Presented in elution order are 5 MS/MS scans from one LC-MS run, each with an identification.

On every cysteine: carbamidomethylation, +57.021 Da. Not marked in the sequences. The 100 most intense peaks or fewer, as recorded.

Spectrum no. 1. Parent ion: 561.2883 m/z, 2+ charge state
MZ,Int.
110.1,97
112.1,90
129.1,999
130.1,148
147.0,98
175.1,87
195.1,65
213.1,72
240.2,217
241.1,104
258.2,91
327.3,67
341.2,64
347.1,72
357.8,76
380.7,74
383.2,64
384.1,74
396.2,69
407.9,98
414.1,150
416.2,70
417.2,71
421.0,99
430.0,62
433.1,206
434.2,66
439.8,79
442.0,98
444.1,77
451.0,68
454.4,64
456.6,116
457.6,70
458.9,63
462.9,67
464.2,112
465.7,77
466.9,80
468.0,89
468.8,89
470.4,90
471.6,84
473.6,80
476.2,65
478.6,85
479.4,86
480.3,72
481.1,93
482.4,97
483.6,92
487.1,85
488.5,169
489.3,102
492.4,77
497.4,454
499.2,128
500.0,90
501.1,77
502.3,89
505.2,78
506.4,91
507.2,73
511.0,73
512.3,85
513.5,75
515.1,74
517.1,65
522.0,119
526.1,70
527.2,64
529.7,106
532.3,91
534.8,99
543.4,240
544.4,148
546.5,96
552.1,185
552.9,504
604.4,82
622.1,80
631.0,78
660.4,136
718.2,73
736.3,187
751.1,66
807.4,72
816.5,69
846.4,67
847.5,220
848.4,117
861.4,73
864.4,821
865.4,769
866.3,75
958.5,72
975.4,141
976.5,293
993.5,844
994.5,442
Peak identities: y1 147.0; y5 660.4; y6 807.4; y7 864.4; y8 993.5; y8(2+) 497.4; b2 258.2; b7 861.4; b8 975.4; y1-H2O 129.1; y7-H2O 846.4; b2-H2O 240.2; b4-H2O 444.1; b8-NH3 958.5; b8(2+) or y8-H2O(2+) 488.5; y8 13C 994.5
Candidate: KEGFNRENK (0.99)
Elemental formula: C47H76N16O16
Measured neutral mass: 1120.562 Da

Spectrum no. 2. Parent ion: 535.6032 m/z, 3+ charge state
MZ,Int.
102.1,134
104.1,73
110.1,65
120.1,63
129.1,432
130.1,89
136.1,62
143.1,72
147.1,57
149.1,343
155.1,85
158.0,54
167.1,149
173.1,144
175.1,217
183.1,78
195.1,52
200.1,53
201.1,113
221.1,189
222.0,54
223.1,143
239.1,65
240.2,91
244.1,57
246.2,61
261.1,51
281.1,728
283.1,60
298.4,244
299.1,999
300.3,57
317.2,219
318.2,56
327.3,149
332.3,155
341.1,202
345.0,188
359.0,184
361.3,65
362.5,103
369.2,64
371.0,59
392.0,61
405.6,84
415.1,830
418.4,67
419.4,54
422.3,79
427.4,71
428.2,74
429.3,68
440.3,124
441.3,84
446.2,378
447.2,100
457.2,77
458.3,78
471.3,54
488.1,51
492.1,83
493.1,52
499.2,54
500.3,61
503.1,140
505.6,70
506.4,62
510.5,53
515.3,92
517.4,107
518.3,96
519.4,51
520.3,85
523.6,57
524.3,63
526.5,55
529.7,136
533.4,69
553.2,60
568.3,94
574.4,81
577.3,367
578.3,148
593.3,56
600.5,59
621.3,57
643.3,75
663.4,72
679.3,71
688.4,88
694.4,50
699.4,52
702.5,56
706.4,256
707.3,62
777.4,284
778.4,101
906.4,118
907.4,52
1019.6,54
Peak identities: y1 175.1; y2 246.2; y3 317.2; y4 446.2; y5 577.3; y6 706.4; y7 777.4; y8 906.4; y9 1019.6; y9(2+) 510.5; y10(2+) 574.4; b2 201.1; b4 458.3; b6 699.4; b7(2+) 415.1; y3-H2O 299.1; y4-H2O 428.2; y6-H2O 688.4; b2-H2O 183.1; b4-H2O 440.3; b5-H2O 568.3; a1 102.1; a2 173.1; precursor-H2O(3+) 529.7; imm M 104.1; y4 13C 447.2; y5 13C 578.3; y6 13C 707.3; y7 13C 778.4; y8 13C 907.4
Candidate: EAKEKLEAEMEAAR (0.99)
Elemental formula: C66H113N19O25S
Measured neutral mass: 1603.788 Da

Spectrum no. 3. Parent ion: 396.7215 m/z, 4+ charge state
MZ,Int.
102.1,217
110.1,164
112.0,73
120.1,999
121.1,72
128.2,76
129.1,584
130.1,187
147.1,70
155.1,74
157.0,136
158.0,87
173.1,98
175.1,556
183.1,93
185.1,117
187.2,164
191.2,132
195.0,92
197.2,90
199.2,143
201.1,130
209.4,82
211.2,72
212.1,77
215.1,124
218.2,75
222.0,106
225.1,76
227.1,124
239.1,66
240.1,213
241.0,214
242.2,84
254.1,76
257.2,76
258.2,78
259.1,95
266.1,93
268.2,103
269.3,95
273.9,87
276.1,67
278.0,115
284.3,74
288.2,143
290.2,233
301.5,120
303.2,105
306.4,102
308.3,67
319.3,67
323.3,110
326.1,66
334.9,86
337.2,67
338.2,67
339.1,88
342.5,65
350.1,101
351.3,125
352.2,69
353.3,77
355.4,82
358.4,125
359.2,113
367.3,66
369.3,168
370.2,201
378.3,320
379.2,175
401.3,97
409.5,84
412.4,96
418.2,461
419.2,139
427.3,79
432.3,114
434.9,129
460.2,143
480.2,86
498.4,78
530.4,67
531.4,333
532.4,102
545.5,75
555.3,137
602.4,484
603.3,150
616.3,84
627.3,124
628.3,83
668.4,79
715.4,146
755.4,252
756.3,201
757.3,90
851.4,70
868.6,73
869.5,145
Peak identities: y1 175.1; y2 303.2; y4 545.5; y5 602.4; y6 715.4; y6(2+) 358.4; b2 257.2; b2(2+) 129.1; b5 627.3; b7 869.5; b3-NH3 337.2; y5 13C 603.3
Candidate: KQPSWLELGNKQR (0.99)
Elemental formula: C70H114N22O20
Measured neutral mass: 1582.857 Da

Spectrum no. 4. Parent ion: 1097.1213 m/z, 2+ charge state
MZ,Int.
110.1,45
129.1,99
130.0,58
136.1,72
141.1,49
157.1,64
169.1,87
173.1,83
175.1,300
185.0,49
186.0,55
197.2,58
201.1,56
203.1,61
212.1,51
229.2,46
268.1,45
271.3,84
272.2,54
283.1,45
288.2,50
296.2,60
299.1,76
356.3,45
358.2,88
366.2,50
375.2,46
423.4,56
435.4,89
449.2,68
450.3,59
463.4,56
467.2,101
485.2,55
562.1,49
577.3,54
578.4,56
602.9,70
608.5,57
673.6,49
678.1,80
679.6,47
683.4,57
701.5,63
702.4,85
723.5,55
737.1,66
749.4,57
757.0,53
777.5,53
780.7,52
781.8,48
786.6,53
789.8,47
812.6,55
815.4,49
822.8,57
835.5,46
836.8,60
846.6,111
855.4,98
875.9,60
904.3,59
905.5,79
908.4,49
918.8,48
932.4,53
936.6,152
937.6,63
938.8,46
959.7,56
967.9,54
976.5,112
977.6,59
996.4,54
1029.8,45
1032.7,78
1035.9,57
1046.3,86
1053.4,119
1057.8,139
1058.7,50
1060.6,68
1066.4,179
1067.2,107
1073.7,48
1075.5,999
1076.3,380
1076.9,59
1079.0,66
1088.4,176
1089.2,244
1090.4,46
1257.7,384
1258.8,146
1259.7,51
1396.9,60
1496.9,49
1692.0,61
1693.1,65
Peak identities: y2 288.2; y3 375.2; y5 577.3; y6 678.1; y7 749.4; y9 905.5; y10 976.5; y13 1257.7; y15(2+) 757.0; y17(2+) 855.4; b2 203.1; b6 485.2; b10 936.6; y1-H2O 157.1; y2-NH3 271.3; y3-NH3 358.2; y17-NH3 1692.0; b2-H2O 185.0; b4-H2O 299.1; b6-H2O 467.2; a10 908.4; y1 or a2 175.1; precursor-H2O(2+) 1088.4; b10 13C 937.6; y10 13C 977.6; y13 13C 1258.8; y17-NH3 13C 1693.1
Candidate: TTGGPAPVVRPAIAGVATTTSLR (0.99)
Elemental formula: C95H165N29O30
Measured neutral mass: 2192.228 Da

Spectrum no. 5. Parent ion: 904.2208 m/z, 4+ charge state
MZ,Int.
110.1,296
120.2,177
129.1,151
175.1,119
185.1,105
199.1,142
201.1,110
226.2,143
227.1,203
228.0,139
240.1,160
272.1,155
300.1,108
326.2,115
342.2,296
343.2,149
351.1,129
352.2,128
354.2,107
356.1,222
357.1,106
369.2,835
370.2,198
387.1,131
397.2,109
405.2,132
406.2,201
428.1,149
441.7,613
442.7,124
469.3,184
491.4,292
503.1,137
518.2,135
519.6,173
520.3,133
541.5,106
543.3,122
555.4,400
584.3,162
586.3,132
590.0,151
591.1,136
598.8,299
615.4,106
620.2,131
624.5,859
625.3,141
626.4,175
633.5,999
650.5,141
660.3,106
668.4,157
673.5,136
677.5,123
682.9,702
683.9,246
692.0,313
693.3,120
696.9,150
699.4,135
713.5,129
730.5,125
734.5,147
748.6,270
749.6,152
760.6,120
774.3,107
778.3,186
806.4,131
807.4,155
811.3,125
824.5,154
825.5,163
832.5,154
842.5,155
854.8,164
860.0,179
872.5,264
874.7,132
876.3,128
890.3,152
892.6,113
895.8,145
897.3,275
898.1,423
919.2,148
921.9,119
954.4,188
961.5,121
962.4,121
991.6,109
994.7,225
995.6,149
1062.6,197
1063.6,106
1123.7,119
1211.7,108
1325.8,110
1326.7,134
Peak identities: y1 175.1; y2 272.1; y3 369.2; y7 824.5; y10 1123.7; y12 1325.8; b8 811.3; b8(2+) 406.2; b9(2+) 441.7; b10(2+) 491.4; b12(2+) 555.4; b13(2+) 598.8; b15(2+) 692.0; b16(2+) 748.6; b27(3+) 898.1; b3-H2O 354.2; b15-H2O(2+) or b21(3+) 682.9; y28(3+) or y17(2+) 954.4; y9 or y18-H2O(2+) 994.7; imm H 110.1; y3 13C 370.2
Candidate: HYASHTGGAVGASSVLLVLPEELDSEAVNNKVPPR (0.99)
Elemental formula: C158H253N45O52
Measured neutral mass: 3612.854 Da

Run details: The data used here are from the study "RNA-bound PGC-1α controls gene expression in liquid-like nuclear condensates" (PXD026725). Derived from Mus musculus. The study asks how the C-terminal domain of the transcriptional coactivator PGC-1α binds RNA and assembles protein complexes in muscle cells. Recombinant His-tagged PGC-1α CTD was used to pull down interacting proteins from C2C12 myotube nuclear extracts, with or without RNase treatment, against no-bait controls; TMT proteomics was also performed. Proteolysis: trypsin. Fragments were measured at unit resolution, so match them within 0.5 m/z.